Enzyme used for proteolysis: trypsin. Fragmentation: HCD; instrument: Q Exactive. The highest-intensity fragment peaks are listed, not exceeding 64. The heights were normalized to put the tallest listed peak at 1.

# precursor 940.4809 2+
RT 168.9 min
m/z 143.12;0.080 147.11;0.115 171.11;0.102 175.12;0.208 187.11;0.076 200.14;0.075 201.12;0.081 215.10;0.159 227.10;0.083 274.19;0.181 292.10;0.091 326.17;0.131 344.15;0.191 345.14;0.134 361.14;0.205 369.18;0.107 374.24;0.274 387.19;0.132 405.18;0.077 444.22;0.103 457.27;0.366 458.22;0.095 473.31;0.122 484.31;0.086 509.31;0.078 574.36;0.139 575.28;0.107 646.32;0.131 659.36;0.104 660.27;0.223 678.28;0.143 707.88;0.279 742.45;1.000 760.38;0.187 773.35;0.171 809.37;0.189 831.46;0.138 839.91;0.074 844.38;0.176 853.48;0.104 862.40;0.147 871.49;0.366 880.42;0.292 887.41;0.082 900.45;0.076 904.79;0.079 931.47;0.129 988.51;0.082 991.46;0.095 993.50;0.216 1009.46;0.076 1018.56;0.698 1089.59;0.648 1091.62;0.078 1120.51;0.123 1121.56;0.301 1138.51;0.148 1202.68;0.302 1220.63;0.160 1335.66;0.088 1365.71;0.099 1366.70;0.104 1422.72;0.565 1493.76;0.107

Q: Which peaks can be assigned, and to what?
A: y1 +K at 147.11, y3 +NI at 374.24, y4 +V at 473.31, y5 +T at 574.36, y7 +PA at 742.45, y8 +E at 871.49, y9 +F at 1018.56, y10 +A at 1089.59, y11 +L at 1202.68, y12 +M[+31.9898] at 1365.71, y13 +G at 1422.72, y14 +A at 1493.76, b2 +LG at 171.11, b4 +TD at 387.19, b5 +A at 458.22, b7 +GM[+31.9898] at 678.28, b9 +LA at 862.40, b10 +F at 1009.46, b11 +E at 1138.51, y8-H2O at 853.48, b4-H2O at 369.18, b7-H2O at 660.27, b8-H2O at 773.35, b9-H2O at 844.38, b10-H2O at 991.46, b11-H2O at 1120.51, a2 at 143.12, parent-H2O²⁺ at 931.47, int TV at 201.12, int EP at 227.10, int AGM[+31.9898] at 292.10, int GTDA at 345.14

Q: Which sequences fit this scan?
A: {"LGTDAGM[+31.9898]LAFEPATVNIK": 0.90}

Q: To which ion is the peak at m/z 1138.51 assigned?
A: The peak at m/z 1138.51 is the ion b11, which here means the first 11 residues (LGTDAGMLAFE), charge 1+.

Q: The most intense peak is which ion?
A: The m/z 742.45 peak is y7, meaning the last 7 residues (PATVNIK), charge 1+.

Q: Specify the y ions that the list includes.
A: y1, y3, y4, y5, y7, y8, y9, y10, y11, y12, y13 and y14.